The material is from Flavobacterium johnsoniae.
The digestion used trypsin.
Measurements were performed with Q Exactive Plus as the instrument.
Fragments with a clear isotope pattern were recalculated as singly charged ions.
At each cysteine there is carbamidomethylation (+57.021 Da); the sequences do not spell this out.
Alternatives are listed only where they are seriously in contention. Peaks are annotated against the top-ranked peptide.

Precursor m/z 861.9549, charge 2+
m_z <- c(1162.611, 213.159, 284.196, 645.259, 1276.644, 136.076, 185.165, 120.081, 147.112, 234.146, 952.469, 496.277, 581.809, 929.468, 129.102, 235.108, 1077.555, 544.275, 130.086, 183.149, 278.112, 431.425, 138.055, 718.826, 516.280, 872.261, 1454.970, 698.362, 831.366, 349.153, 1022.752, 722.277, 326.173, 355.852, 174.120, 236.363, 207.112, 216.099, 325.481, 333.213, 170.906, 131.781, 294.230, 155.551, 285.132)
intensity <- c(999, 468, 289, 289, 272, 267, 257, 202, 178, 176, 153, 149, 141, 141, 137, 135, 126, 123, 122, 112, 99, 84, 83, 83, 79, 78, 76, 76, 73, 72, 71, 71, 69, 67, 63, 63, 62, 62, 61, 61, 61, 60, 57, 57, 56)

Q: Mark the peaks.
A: 147.11 = y1 +K; 234.15 = y2 +S; 333.21 = y3 +V; 496.28 = y4 +Y; 952.47 = y8; 1162.61 = y10 +PL; 581.81 = y10++; 1276.64 = y11 +N; 213.16 = b2 +VL; 284.20 = b3 +A; 129.10 = y1-H2O; 130.09 = y1-NH3; 544.28 = b5-NH3; 185.17 = a2; 207.11 = internal AY-CO; 235.11 = internal AY; 278.11 = internal YN; 326.17 = internal PLD; 349.15 = internal AYN; 136.08 = Imm-Y

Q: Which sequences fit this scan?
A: VLAYNPLDQNVYVSK
Est. probability: 99%

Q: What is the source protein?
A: Chalcone isomerase-like (SAMN05444388_103442, A0A1M7D2B4), residues 139 to 153.